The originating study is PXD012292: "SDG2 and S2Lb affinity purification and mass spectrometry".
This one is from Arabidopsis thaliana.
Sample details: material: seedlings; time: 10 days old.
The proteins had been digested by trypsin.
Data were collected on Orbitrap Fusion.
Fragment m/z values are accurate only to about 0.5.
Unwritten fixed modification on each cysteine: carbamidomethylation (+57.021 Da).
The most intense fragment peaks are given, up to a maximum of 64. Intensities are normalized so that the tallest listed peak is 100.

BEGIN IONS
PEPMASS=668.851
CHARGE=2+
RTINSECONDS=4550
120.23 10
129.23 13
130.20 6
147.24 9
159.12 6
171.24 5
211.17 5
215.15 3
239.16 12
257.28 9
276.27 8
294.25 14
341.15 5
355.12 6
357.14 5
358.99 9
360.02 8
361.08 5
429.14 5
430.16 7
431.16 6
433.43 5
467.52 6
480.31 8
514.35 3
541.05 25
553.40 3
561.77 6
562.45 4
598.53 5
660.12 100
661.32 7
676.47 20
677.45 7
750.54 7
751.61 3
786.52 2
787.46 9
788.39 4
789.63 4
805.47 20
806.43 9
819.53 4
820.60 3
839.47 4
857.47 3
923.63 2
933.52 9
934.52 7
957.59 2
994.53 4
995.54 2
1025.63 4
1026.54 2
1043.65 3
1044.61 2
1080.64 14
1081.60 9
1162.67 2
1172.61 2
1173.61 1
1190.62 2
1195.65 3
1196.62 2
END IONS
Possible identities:
1) [Acetyl]-VDFKEPVWFK (very likely, 85%)
Chemical formula: C67H93N13O16; Matched intensity: 71%; Cleavages seen: 8 of 9; Source protein: Chlorophyll a-b binding protein 3, chloroplastic (LHCB3, Q9S7M0); Position in protein: 122-131; Order not fixed by the main ion series: P6-V7
Annotated peaks: imm F = 120.23 | y1-H2O = 129.23 | y1 = 147.24 | imm W = 159.12 | b2-H2O = 239.16 | b2 = 257.28 | y2-H2O = 276.27 | y2 = 294.25 | y3 = 480.31 | b4-H2O = 514.35 | y8++ = 541.05 | y4-NH3 = 562.45 | y9++ = 598.53 | precursor-H2O++ = 660.12 | b5 = 661.32 | y5 = 676.47 | y5 isotope = 677.45 | y6-H2O = 787.46 | y6 = 805.47 | y6 isotope = 806.43 | b7-H2O = 839.47 | b7 = 857.47 | y7 = 933.52 | b8-H2O = 1025.63 | b8 = 1043.65 | b8 isotope = 1044.61 | y8 = 1080.64 | y8 isotope = 1081.60 | b9-H2O = 1172.61 | b9 = 1190.62 | y9 = 1195.65 | y9 isotope = 1196.62